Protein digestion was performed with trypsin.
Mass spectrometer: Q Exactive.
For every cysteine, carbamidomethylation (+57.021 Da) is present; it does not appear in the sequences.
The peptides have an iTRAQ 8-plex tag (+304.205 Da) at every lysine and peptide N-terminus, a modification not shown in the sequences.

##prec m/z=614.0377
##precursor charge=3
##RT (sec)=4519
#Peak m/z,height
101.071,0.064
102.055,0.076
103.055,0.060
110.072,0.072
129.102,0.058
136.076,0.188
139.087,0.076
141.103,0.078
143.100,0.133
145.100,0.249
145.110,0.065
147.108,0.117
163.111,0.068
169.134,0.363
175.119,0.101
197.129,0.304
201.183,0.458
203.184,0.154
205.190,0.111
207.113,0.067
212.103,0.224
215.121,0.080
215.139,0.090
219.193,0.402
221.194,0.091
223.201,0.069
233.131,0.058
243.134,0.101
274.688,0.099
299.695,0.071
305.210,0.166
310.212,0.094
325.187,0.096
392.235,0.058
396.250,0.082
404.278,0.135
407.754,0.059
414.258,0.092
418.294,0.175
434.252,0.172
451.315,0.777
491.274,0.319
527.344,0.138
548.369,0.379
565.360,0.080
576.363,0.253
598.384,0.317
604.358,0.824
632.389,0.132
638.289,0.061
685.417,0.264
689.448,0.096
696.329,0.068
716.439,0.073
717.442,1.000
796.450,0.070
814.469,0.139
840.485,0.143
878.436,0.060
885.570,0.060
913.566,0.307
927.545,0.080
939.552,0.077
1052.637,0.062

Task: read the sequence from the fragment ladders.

A precursor at m/z 614.0377 with charge 3+ means a neutral mass of 1839.091 Da.

Beginning at water plus a proton (19.018), read the y ions from the C-terminus:
y1 451.315: +432.297 = K(+304.21)
y2 598.384: +147.069 = F
y3 685.417: +87.033 = S
y5 927.545: +242.128 = a gap (could be E + L/I, in either order)
From the end of the y ladder to the whole peptide (MH+): 912.55 = residues not identified by this step

With a proton (1.007) as the starting point, the b ladder from the N-terminus reads:
b1 434.252: +433.245 = perhaps E, after taking off the terminal +304.21
b2 491.274: +57.022 = G
b3 604.358: +113.084 = L/I
b4 717.442: +113.084 = L/I
b6 913.566: +196.124 = a gap (could be P + V, in either order)

Result: <433.245>GLL<196.124><242.128>SFK, incomplete where a mass is shown. Each L may be isoleucine.

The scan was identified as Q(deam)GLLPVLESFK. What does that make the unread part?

(itraq8)-Q(deam) weighs 433.248, for the gap of 433.245.
PV weighs 196.121, for the gap of 196.124.
LE weighs 242.127, for the gap of 242.128.
Whole peptide: calculated 1839.097 Da, measured 1839.091.

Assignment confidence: confident
Explained peaks:
imm(E) 102.055
internal PV-CO 169.134
internal PV 197.129
internal LE-CO 215.139
internal LE 243.134
y2++ 299.695
tag ion 305.210
internal LPV 310.212
b1 434.252
y1 451.315
b2 491.274
a3 576.363
y2 598.384
b3 604.358
y3 685.417
a4 689.448
b4 717.442
y4-H2O 796.450
a6 885.570
b6 913.566
y5 927.545